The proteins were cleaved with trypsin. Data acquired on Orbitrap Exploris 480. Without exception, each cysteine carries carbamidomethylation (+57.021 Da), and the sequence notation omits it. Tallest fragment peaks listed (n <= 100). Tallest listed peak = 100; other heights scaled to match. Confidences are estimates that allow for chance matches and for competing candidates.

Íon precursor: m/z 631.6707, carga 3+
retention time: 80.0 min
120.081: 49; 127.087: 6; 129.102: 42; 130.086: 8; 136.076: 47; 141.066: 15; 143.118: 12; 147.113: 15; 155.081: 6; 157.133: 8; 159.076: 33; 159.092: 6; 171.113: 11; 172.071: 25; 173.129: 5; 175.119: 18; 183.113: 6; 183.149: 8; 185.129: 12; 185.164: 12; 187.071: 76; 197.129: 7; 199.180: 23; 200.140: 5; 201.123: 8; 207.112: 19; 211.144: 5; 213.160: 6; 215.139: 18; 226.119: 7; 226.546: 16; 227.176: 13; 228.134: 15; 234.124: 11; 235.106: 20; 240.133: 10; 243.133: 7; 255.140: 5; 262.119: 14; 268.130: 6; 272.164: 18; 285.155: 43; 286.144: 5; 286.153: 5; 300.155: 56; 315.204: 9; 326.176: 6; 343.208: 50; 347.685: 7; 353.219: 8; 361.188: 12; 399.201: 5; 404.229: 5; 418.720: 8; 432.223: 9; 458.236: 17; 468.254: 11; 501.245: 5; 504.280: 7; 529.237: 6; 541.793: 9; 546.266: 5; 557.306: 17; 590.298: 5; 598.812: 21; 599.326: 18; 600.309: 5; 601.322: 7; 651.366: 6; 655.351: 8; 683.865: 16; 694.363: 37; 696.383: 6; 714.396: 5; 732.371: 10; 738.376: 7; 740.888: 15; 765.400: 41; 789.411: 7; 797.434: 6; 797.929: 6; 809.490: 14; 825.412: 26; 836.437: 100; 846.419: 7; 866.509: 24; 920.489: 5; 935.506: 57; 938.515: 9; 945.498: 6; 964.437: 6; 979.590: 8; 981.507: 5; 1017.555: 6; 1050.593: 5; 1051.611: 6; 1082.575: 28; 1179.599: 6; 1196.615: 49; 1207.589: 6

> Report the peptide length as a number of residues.
Length: 18 residues.

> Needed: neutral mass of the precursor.
Multiplying (m/z − 1.00728) by 3 gives a neutral mass of 1891.990 Da.

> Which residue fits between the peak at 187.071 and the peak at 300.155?
The separation is 113.084, consistent with leucine or isoleucine (L/I) at residue mass 113.084.

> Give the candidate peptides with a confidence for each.
GEILNGINFVAAHVDAPR
Assignment confidence: high, 99%

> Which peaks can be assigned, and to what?
Imm-F	120.081
int GI-28	143.118
a2	159.076
int GI	171.113
int NG	172.071
y1	175.119
b2	187.071
int IL-28	199.180
int LN-28	200.140
int EI-28	215.139
int IL	227.176
int LN	228.134
int NF-28	234.124
int EI	243.133
int NF	262.119
a3	272.164
int LNG	285.155
b3	300.155
y3	343.208
y6^2+	347.685
int NFV	361.188
int NGIN	399.201
y8^2+	418.720
int GINF	432.223
y4	458.236
y9^2+	468.254
y10^2+	541.793
y5	557.306
y11-17^2+	590.298
y11^2+	598.812
y12^2+	655.351
y13^2+	683.865
y6	694.363
y14-17^2+	732.371
y14^2+	740.888
y7	765.400
y15^2+	797.434
y15^2+ isotope	797.929
y8	836.437
y9	935.506
y10	1082.575
y11-17	1179.599
y11	1196.615

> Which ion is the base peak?
The peak at m/z 836.437 is the ion y8, which here means the last 8 residues (AAHVDAPR), charge 1+.

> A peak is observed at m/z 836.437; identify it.
The ion observed at m/z 836.437 is y8. It represents the last 8 residues (AAHVDAPR), charge 1+.

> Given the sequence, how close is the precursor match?
Since the calculated m/z is 631.6708, the error works out to -0.1 ppm.

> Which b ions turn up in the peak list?
b2 and b3.